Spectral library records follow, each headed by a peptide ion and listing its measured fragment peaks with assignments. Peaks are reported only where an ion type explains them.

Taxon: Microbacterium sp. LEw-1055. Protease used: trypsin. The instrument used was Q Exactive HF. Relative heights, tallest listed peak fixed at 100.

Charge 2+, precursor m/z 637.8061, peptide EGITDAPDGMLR
175.12 32 y1+
187.07 45 b2+
476.26 91 y4+
688.34 96 y6+
759.38 100 y7+
874.41 32 y8+
Confidence: 99%